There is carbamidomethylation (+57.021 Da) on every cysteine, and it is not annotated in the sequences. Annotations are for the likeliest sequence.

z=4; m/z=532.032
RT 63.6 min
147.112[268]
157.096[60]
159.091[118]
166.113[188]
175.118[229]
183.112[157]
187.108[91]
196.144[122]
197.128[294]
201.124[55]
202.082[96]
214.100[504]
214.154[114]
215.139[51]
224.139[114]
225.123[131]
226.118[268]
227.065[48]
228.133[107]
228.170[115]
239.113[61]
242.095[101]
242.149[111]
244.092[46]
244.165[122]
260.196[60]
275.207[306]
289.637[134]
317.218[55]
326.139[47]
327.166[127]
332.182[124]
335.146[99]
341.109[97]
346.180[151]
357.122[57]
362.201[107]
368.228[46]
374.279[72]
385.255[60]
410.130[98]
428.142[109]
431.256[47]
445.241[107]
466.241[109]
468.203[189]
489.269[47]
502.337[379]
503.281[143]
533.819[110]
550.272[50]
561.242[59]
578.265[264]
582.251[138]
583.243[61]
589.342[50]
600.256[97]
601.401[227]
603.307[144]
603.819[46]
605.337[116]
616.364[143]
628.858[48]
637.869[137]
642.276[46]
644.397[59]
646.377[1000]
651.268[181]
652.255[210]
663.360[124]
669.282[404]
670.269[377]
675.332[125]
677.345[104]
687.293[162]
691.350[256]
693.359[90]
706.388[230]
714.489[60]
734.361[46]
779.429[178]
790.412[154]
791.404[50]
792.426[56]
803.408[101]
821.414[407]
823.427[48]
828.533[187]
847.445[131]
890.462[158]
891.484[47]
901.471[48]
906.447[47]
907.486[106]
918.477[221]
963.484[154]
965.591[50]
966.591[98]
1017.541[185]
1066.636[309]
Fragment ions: 147.11 = y1 | 214.15 = a2 | 224.14 = b2-H2O | 225.12 = b2-NH3 | 228.13 = VGA internal | 242.15 = b2 | 275.21 = y2 | 327.17 = PQT internal | 374.28 = y3 | 431.26 = y12+++ | 466.24 = THNI internal | 468.20 = b4-H2O | 502.34 = y5 | 533.82 = y10++ | 578.27 = PQTHN internal | 582.25 = b5-H2O | 583.24 = b5-NH3 | 589.34 = y11-NH3++ | 600.26 = b5 | 601.40 = y6 | 637.87 = y12-NH3++ | 646.38 = y12++ | 669.28 = b6-H2O | 670.27 = b6-NH3 | 687.29 = b6 | 691.35 = PQTHNI internal | 714.49 = y7 | 828.53 = y8 | 965.59 = y9 | 1066.64 = y10
Leading candidate: QLEDNSFPQTHNIVGAVKK, near certain
Mods: none
Theoretical neutral mass: 2124.0964 Da
Bonds covered: 13 of 18
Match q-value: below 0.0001
Observed mass: 2124.099 Da
Residues whose order the peaks leave open: Q1-L2, E3-N5, P8-Q9, G15-A16

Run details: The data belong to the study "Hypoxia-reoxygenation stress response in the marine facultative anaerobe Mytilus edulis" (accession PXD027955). Organism: Mytilus edulis. Sample conditions: material: digestive gland mitochondria; extract: phosphoprotein enrichment; treatment: hypoxia-reoxygenation (10 min anoxia, 15 min reoxygenation). Proteolytic enzyme: trypsin. MS used: Q Exactive.